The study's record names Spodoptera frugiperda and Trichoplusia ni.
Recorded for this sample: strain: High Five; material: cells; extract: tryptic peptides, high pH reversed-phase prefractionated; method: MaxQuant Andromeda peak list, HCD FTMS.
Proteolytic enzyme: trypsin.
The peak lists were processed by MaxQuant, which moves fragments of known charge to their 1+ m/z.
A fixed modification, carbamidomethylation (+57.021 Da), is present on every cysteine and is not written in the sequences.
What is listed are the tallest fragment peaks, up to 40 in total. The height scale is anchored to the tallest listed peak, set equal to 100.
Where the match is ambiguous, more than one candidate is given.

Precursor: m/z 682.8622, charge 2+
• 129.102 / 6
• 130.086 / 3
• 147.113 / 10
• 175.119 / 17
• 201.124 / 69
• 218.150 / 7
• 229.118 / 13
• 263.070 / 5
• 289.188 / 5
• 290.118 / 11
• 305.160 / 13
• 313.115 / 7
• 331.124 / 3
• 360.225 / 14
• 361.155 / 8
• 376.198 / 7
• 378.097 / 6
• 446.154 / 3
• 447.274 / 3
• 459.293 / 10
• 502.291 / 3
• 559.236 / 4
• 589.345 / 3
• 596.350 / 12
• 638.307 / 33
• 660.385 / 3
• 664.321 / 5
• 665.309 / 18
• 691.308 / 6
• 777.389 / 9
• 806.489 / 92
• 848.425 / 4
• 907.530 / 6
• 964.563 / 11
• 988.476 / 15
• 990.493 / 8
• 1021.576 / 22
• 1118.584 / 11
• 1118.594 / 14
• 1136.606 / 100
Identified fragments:
y1 +K: 147.113
y2 +A: 218.150
y3 +A: 289.188
y4 +A: 360.225
y5 +V: 459.293
y6 +H: 596.350
y8 +PL: 806.489
y9 +T: 907.530
y10 +G: 964.563
y11 +G: 1021.576
y12 +N[+0.9840]: 1136.606
b2 +DL: 229.118
b6: 559.236
y1-H2O: 129.102
y1-NH3: 130.086
y11-H2O(2+): 502.291
y12-H2O: 1118.594
b10-NH3: 988.476
a2: 201.124
int(N[+0.9840]GGT): 331.124
int(PLHV): 447.274
int(PLHVAA): 589.345
Peptide matches:
1) DLN[+0.9840]GGTPLHVAAAK [99%]
Mods: deamidation on N3
Molecular formula: C59H97N17O20
Mass error: +0.2 ppm
Explained intensity: 71%
Cleavages seen: 11 of 13
Protein: Protein phosphatase 1 regulatory subunit 12B isoform X1 (LOC113508672, A0A7E5X556)
Species: Trichoplusia ni
Observed mass: 1363.710 Da